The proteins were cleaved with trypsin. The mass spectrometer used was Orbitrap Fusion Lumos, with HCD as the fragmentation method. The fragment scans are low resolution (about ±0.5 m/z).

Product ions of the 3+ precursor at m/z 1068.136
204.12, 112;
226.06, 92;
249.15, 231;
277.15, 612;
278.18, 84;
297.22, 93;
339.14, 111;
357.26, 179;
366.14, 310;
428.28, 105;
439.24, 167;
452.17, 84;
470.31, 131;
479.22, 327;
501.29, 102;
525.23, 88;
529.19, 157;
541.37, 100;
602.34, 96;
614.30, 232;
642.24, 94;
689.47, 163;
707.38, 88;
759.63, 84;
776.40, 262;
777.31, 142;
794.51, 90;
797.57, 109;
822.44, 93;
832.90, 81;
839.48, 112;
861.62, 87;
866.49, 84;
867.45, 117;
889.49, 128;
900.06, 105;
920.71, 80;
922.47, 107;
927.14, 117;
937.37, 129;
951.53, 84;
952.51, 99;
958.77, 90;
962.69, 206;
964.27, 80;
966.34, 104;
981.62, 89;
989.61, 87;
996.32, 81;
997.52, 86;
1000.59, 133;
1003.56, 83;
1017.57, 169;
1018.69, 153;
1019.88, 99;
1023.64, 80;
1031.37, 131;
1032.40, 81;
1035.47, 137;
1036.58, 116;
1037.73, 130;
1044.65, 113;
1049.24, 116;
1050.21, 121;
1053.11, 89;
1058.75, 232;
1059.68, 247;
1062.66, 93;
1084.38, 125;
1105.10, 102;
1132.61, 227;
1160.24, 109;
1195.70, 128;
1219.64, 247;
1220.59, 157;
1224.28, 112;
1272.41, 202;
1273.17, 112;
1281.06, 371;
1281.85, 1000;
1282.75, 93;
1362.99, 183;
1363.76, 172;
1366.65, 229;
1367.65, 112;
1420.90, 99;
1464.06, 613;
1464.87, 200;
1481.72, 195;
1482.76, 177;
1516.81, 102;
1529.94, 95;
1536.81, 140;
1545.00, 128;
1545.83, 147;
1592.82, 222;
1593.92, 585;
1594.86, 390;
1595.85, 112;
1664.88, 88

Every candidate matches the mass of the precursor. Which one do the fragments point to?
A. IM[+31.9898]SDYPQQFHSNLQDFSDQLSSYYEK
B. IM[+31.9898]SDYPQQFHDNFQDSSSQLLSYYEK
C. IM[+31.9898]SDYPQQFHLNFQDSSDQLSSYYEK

Answer: A
b and y ion matches: 24 for A, 14 for B and 19 for C.

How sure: very likely
Matched peaks: 1464.06 -> b24++ or y24++, 277.15 -> b2, 1593.92 -> b13, 1594.86 -> b13 M+1, 1281.06 -> y21++, 479.22 -> b4, 776.40 -> y6, 1219.64 -> y10, 614.30 -> a5, 249.15 -> a2, 1366.65 -> y11 or b11, 1132.61 -> y9, 962.69 -> y16++, 1481.72 -> y12, 1362.99 -> y22++, 1482.76 -> y12 M+1, 1017.57 -> y8, 439.24 -> y3, 689.47 -> y5, 1220.59 -> y10 M+1, 777.31 -> y6 M+1, 1031.37 -> y17++, 889.49 -> y7, 867.45 -> b7, 797.57 -> b13++, 602.34 -> y4, 642.24 -> b5, 861.62 -> b14++